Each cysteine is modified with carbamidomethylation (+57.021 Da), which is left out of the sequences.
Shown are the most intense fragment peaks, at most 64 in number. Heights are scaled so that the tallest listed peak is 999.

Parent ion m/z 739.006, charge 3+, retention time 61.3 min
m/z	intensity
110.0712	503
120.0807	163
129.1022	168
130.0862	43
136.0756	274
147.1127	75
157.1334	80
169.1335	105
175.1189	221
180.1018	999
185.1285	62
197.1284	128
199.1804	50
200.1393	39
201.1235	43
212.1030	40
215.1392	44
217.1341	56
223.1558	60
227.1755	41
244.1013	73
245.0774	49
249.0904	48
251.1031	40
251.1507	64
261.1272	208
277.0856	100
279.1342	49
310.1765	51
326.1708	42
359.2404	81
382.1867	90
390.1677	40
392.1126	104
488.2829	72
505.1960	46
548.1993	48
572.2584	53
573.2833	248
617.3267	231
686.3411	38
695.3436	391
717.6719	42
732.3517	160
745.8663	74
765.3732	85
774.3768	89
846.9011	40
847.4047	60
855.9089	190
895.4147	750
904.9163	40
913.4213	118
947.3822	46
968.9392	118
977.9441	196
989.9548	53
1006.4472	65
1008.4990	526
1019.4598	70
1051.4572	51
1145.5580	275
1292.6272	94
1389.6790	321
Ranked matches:
1. IM(ox)EDYGTPFHIYDEEAIR | 99%
Modified residues: oxidation on M2
Observed mass: 2213.996 Da
Assigned peaks:
110.0712	503	imm(H)
120.0807	163	imm(F)
129.1022	168	n/a
130.0862	43	n/a
136.0756	274	imm(Y)
147.1127	75	n/a
157.1334	80	internal-AI-CO
169.1335	105	n/a
175.1189	221	y1
180.1018	999	n/a
185.1285	62	internal-AI
197.1284	128	b2-CH4SO
199.1804	50	n/a
200.1393	39	n/a
201.1235	43	n/a
212.1030	40	n/a
215.1392	44	n/a
217.1341	56	n/a
223.1558	60	internal-HI-CO
227.1755	41	n/a
244.1013	73	n/a
245.0774	49	internal-ED
249.0904	48	internal-M(ox)E-CO
251.1031	40	n/a
251.1507	64	internal-HI
261.1272	208	b2
277.0856	100	internal-M(ox)E
279.1342	49	n/a
310.1765	51	n/a
326.1708	42	b3-CH4SO
359.2404	81	y3
382.1867	90	internal-PFH
390.1677	40	b3
392.1126	104	internal-M(ox)ED
488.2829	72	y4
505.1960	46	b4
548.1993	48	n/a
572.2584	53	n/a
573.2833	248	y9^2
617.3267	231	y5
686.3411	38	y11-H2O^2
695.3436	391	y11^2
717.6719	42	prec-CH4SO^3
732.3517	160	y6
745.8663	74	y12^2
765.3732	85	y13-H2O^2
774.3768	89	y13^2
846.9011	40	y14-H2O^2
847.4047	60	y14-H2O^2+i
855.9089	190	y14^2
895.4147	750	y7
904.9163	40	y15-NH3^2
913.4213	118	y15^2
947.3822	46	n/a
968.9392	118	y16-H2O^2
977.9441	196	y16^2
989.9548	53	n/a
1006.4472	65	b9-CH4SO
1008.4990	526	y8
1019.4598	70	y17-CH4SO^2
1051.4572	51	y17^2
1145.5580	275	y9
1292.6272	94	y10
1389.6790	321	y11

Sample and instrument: Digest: trypsin. Fragment spectra were generated by HCD and measured on Orbitrap Exploris 480.